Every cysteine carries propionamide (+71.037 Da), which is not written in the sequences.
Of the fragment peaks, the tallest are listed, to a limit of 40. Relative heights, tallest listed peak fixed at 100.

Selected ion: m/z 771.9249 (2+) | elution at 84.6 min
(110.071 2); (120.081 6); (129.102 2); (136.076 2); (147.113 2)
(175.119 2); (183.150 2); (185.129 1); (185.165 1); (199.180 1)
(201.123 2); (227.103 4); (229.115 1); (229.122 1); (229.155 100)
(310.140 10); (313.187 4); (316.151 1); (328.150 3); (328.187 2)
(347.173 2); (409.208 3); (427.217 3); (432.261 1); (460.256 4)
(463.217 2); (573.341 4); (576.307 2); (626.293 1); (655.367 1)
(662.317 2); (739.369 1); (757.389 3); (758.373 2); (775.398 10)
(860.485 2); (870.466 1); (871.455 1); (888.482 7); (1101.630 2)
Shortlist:
1. IAQFLSDIPETVPL: confident, 99%
Formula: C72H115N15O22
Calculated mass: 1541.8341 Da
Explained intensity: 84%
Backbone bonds with an ion: 7 of 13
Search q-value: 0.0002
Peptide ends: one end was not made by the enzyme
Matched peaks: 229.155 -> y2; 655.367 -> y6; 185.129 -> b2; 313.187 -> b3; 460.256 -> b4; 573.341 -> b5; 775.398 -> b7; 888.482 -> b8; 757.389 -> b7-H2O; 758.373 -> b7-NH3; 870.466 -> b8-H2O; 871.455 -> b8-NH3; 432.261 -> a4; 860.485 -> a8; 201.123 -> internal LS; 227.103 -> internal PE; 310.140 -> internal PET-H2O; 316.151 -> internal LSD; 328.150 -> internal PET; 347.173 -> internal AQF; 427.217 -> internal PETV; 463.217 -> internal FLSD; 120.081 -> Imm-F

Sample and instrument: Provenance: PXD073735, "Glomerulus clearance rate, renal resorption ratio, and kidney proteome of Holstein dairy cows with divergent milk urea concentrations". The origin of the sample is Bos taurus. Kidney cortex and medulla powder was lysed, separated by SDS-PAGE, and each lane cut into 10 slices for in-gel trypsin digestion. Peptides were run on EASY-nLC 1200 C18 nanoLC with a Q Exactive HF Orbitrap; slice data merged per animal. Experimental condition: strain: German Holstein; material: kidney cortex and medulla; medium: total mixed ration, 15% crude protein. Digestion: trypsin. Instrument = Q Exactive HF.